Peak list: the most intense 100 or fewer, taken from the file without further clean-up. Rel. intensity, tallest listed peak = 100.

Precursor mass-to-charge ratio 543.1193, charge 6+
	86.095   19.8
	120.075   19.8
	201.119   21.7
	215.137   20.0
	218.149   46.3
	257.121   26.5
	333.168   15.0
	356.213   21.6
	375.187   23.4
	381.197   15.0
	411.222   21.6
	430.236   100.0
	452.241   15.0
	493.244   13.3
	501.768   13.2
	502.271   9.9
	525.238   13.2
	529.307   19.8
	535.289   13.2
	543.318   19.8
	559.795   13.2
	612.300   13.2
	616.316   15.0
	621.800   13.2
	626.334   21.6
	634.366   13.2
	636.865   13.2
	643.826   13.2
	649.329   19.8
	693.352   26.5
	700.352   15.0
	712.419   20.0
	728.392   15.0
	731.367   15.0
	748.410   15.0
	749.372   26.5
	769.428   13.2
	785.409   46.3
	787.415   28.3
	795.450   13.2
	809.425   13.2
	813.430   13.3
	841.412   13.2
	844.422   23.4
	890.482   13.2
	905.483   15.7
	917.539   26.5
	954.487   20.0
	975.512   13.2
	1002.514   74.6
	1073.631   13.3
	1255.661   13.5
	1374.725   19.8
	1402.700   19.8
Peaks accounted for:
imm L/I	86.095
y2	218.149
y4	430.236
b9-NH3 2+	493.244
y5	529.307
b13-NH3 2+	693.352
y7	728.392
y8	785.409
b7	787.415
b9	1002.514
b13	1402.700
Sequence: ASLDRPFTNLESAFYSIVGLSSLGAQVPDAK - highly likely, 90%
Modifications: none | Monoisotopic mass: 3252.6667 Da | Mass error: +1.7 ppm | Matched intensity: 36% | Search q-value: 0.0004 | Taxon: Homo sapiens | Order not shown by the fragments: A1-F7, T8-N9, L10-A13, F14-L23, A25-Q26, P28-D29, A30-K31

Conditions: Sample: Homo sapiens. Recorded for this sample: material: induced pluripotent stem cells; strain: 32R1-P32. Protease for the digest: trypsin. Measured on TripleTOF 5600.